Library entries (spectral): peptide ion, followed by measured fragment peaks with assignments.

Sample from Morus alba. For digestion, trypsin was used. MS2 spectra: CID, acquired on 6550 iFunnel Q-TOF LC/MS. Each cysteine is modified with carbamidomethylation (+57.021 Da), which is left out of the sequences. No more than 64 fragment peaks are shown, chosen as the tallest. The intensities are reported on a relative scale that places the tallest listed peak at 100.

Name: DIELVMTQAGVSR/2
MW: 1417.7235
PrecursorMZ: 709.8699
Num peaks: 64
70.0641 8
86.0965 10 Imm-L/I
130.0654 7
175.1179 10 y1
199.1760 11
201.1235 46 a2
215.1346 7
229.1166 89 b2
243.1333 18 int(IE)
252.1284 7
262.1491 53 y2
293.1869 15
294.1481 9
296.2008 8
332.2215 8
342.1965 14
358.1597 100 b3
359.1702 27
401.2122 9 y4-NH3
418.2365 42 y4
425.2121 8 y8²⁺
443.2479 8 a4
445.1662 11
471.2416 51 b4
489.2707 15 y5
525.2814 9
542.3174 13 a5
543.2338 7
570.3109 20 b5
582.2947 9
595.8090 17 y11²⁺
600.6878 10
605.2263 7
610.0453 17
613.2608 7
617.3441 16 y6
634.7864 17
647.5059 9
665.1702 16
688.2458 7
694.2238 11
699.5900 19
700.8703 18 prec-H2O²⁺
701.3447 12 b6
718.3867 46 y7
729.3483 15
729.3991 8
757.9099 8
845.8873 16
849.4263 73 y8
857.1189 7
860.4011 10
870.7565 8
871.7794 10
913.4991 8
948.4865 27 y9
1001.5005 8 b9
1004.5137 9
1061.5745 38 y10
1068.5140 10
1121.5361 8
1190.6227 8 y11
1314.6405 7
1638.9821 7
Posterior probability: 99%

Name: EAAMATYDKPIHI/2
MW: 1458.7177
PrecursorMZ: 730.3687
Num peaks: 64
56.0484 45
84.0815 17 Imm-K-NH3
97.1017 31
110.0714 100 Imm-H
112.9869 24
128.0697 34
204.1110 52
219.1124 34
237.1323 39
245.1231 18
272.1206 87 b3
272.1693 18
274.1138 27
332.1258 26
343.1589 32
375.1689 33 int(AMAT)
376.1891 25
431.2323 25
447.2133 25
474.2567 18
479.2975 41 y4
487.2131 26
493.6770 22
520.7678 21 y9-NH3²⁺
551.2741 31
557.2350 17 b6-H2O
576.4048 29
589.9207 20
592.2916 44
607.3864 30 y5
612.2725 28
618.9854 33
626.8119 24
630.3275 23 y11²⁺
630.4113 26
630.8170 32
652.6561 30
662.9184 50
664.8114 17 b12²⁺
665.3089 50
671.8892 48
679.5607 23
682.9999 50
698.3235 20
707.3477 59
707.8554 63
708.3419 24
709.9645 24
721.3638 77 prec-H2O²⁺
721.7053 27
721.8549 74 prec-NH3²⁺
722.4183 27 y6
727.8407 47
743.3657 21
764.6119 23
835.8719 29
836.3115 25
885.4727 54 y7
926.4606 26
930.4750 36
1003.9587 37
1057.5616 17 y9
1147.5643 22
1192.5923 19
Posterior probability: 99%

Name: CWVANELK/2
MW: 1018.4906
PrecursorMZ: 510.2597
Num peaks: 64
56.0480 38
72.0801 63 Imm-V
86.0941 14 Imm-L/I
127.0849 25
130.0616 27
133.0424 41 a1
133.0559 21
134.0431 18
139.0555 20
140.0647 48
147.1107 39 y1
157.0935 21
172.0771 16
185.1074 14
199.1775 25
200.1752 19
209.1037 15
213.0994 16
227.1699 16
233.1225 24
244.0910 21
260.1893 17
285.1534 18
290.0907 23
303.0903 18
315.1263 13
319.1204 100 a2
347.1181 63 b2
348.5233 21
366.1442 16
381.1776 25
382.0827 32
385.7156 13
388.7095 14
389.2387 38 y3
424.7010 20
429.7446 23
430.1655 24
438.7142 32
450.0152 27
458.8683 18
462.6693 39
478.1722 25
478.2838 36
478.7688 19
482.7888 25
492.2437 14
498.5542 24
501.2588 26
501.7216 21
501.7559 32
502.2444 15
503.2869 24 y4
507.2165 18
549.2873 14
574.3204 52 y5
589.2902 28
625.6628 16
673.3906 29 y6
674.3880 36
759.4305 16
776.3927 22
777.4117 20
817.4189 18
Posterior probability: 90%

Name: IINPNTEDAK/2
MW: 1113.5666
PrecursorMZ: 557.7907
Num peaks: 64
59.0492 4
69.0660 8
70.0639 4 Imm-P
85.0652 5
86.0952 100 Imm-L/I
87.0536 3 Imm-N
110.0708 5
111.0727 3
119.0836 3
130.0923 6
175.1127 3
194.0291 2
199.1795 80 a2
199.9019 4
200.1791 5
202.1223 8
215.0991 7
218.1485 15 y2
227.1727 46 b2
244.1597 11
260.1972 2
288.2004 7
291.1069 7
323.0966 3
333.1717 9 y3
341.2198 27 b3
353.1535 7
354.1673 6
387.6874 8 y7²⁺
399.1877 5
411.2823 3
429.2980 3
434.7033 3
436.1742 3
436.2095 3
444.7029 21 y8²⁺
445.2097 36
467.1037 5
501.2430 11 y9²⁺
505.2378 6
508.2072 7
527.2153 5
536.3075 3
540.4173 4
542.4585 4
548.2617 7
549.2737 5 prec-NH3²⁺
555.8614 3
588.3061 6
610.2523 3
662.3337 4
677.2991 4 y6
743.2762 6
756.3499 4 y7-H2O
757.3325 3 y7-NH3
774.3596 46 y7
849.4451 4
871.3998 4
884.3948 3
885.4158 2
888.3993 52 y8
1012.4552 4
1013.4629 8
1343.4170 2
Posterior probability: 99%